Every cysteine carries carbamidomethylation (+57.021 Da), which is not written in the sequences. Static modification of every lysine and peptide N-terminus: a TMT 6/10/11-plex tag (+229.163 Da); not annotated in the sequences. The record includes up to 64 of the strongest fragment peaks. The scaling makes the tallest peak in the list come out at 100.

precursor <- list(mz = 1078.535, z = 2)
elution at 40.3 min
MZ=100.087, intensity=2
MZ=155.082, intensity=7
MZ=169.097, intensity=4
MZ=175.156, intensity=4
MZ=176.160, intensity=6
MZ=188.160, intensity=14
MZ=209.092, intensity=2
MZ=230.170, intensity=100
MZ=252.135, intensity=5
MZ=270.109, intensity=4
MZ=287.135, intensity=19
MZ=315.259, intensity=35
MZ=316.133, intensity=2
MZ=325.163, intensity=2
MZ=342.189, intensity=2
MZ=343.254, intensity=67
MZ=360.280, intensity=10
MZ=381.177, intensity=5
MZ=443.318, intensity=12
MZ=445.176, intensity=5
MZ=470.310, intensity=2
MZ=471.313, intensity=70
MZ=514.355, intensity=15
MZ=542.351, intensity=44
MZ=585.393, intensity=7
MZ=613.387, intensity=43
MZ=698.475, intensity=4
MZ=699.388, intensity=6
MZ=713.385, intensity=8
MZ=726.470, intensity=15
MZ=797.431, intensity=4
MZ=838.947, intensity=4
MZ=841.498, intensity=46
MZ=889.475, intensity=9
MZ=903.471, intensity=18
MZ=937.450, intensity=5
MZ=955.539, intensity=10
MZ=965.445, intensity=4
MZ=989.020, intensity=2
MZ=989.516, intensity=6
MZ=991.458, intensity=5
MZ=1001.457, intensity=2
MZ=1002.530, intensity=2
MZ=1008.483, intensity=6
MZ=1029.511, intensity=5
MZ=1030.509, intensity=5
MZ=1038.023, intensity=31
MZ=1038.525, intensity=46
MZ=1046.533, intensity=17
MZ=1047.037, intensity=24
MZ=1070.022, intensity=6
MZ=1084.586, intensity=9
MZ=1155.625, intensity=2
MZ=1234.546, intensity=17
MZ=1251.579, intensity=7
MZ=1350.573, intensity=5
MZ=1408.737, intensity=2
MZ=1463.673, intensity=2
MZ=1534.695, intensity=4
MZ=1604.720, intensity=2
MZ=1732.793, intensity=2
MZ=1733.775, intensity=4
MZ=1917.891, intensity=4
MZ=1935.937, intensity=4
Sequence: LQAALDNEAGGRPAM(ox)EPGN - near certain
Explained intensity: 72% | Bonds covered: 12 of 18 | From protein: Heterogeneous nuclear ribonucleoprotein U (Hnrnpu, Q8VEK3) | Protein positions: 38-56 | Protein's organism: Mus musculus | Measured neutral mass: 2155.055 Da
Ion assignments: y3 at 287.135 | y10 at 1001.457 | b1 at 343.254 | b2 at 471.313 | b3 at 542.351 | b4 at 613.387 | b5 at 726.470 | b6 at 841.498 | b7 at 955.539 | b8 at 1084.586 | b9 at 1155.625 | b12 2+ at 713.385 | b14 2+ at 797.431 | y3-NH3 at 270.109 | y10-CH4SO at 937.450 | y11-CH4SO at 1008.483 | y13-CH4SO at 1251.579 | b12-NH3 at 1408.737 | a1 at 315.259 | a2 at 443.318 | a3 at 514.355 | a4 at 585.393 | a5 at 698.475 | prec-CH4SO 2+ at 1046.533 | prec-NH3 2+ at 1070.022 | internal-PG at 155.082 | internal-PA at 169.097 | internal-PAM(ox) at 316.133 | internal-AGGR at 342.189 | internal-PAM(ox)E at 445.176 | whole tag at 230.170 | prec-CH4SO 2+ iso1 at 1047.037

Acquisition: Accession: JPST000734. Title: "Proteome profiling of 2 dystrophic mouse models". The sample originates from Mus musculus. Sample details: strain: C57BL/6 background; material: tibialis anterior muscle; health: mixed: healthy and Duchenne muscular dystrophy models; time: 16 weeks of age; multiplexed genotypes: wild type, mdx, mdx52 (3 mice each); fraction: IEF fraction 24. Digestion: trypsin. The peptide ions were fragmented by HCD; the mass spectrometer was Q Exactive.